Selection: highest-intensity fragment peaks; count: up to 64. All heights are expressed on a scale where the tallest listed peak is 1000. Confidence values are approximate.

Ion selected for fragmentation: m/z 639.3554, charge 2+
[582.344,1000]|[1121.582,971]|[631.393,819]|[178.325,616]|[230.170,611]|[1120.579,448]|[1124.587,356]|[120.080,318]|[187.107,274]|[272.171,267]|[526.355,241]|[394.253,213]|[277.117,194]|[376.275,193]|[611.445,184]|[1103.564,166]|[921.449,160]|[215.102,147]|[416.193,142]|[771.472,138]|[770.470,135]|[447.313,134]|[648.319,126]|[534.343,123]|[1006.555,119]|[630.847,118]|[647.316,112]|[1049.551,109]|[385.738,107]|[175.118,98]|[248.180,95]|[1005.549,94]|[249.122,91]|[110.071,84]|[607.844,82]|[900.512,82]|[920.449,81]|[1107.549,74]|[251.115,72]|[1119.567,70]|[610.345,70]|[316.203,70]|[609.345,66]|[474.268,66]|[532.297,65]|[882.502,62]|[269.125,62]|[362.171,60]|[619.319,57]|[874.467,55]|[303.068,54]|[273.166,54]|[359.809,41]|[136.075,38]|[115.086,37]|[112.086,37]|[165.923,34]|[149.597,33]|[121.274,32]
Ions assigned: 112.086 immonium R-NH3, 120.080 immonium F, 187.107 a2, 215.102 b2, 230.170 whole tag, 316.203 y4²⁺, 362.171 b3, 376.275 y1, 385.738 y5-NH3²⁺, 394.253 y5²⁺, 447.313 y2, 534.343 y3, 619.319 a5, 630.847 prec-NH3²⁺, 631.393 y4, 647.316 b5, 770.470 y5-NH3
Proposed peptide: DVFERPSAK[TMT6plex]
ID confidence: secure
PTMs: a TMT 6/10/11-plex tag on K9
Elemental formula: C54[13C]4H93N14[15N]O17
Calculated mass: 1276.6978 Da
Matched intensity: 34%
Cleavages seen: 7 of 8
Source protein: Microfibrillar-associated protein 1 (MFAP1, P55081)
Location: 426-434
Species: Homo sapiens
Residues the ladder does not order: D1-V2

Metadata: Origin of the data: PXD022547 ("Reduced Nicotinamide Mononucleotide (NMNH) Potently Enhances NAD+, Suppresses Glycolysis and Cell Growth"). Source organism: Homo sapiens. Experimental condition: material: cultured cells. The proteins had been digested by trypsin. Fragmentation by HCD; spectra measured on Orbitrap Fusion Lumos.